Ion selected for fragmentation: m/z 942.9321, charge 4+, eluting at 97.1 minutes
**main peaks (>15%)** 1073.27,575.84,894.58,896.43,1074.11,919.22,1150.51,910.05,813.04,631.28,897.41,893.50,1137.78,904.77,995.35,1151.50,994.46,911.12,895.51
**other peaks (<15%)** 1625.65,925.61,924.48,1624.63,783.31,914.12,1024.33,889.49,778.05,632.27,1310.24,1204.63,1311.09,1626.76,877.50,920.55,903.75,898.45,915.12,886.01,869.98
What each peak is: 1150.51 -> y10, 575.84 -> y10 2+, 1073.27 -> y21 2+, 1137.78 -> y22 2+, 994.46 -> b9, 1204.63 -> b11, 1624.63 -> b15, 1310.24 -> b26 2+, 783.31 -> b8-H3PO4, 896.43 -> b9-H3PO4, 925.61 -> b18-H3PO4 2+, 1024.33 -> y20 2+ or y21-H3PO4 2+, 897.41 -> b9-H3PO4 13C, 1151.50 -> y10 13C, 1625.65 -> b15 13C
Call: EGS[Phospho]LGDELLPLGYAEPEPQEGASAGAPSPTLELAS[Phospho]R 0.25; alternatively EGS[Phospho]LGDELLPLGYAEPEPQEGASAGAPS[Phospho]PTLELASR 0.20; alternatively EGSLGDELLPLGY[Phospho]AEPEPQEGASAGAPS[Phospho]PTLELASR 0.05
Measured neutral mass: 3767.699 Da

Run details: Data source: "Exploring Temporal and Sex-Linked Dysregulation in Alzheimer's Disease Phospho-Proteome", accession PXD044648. Species: Mus musculus. Sample details: material: hippocampus; time: 9 months of age; extract: TiO2-enriched phosphopeptides. Digestion enzyme: trypsin. Which instrument and fragmentation? LTQ Orbitrap Elite and CID. MS2 resolution: low (0.5 m/z tolerance).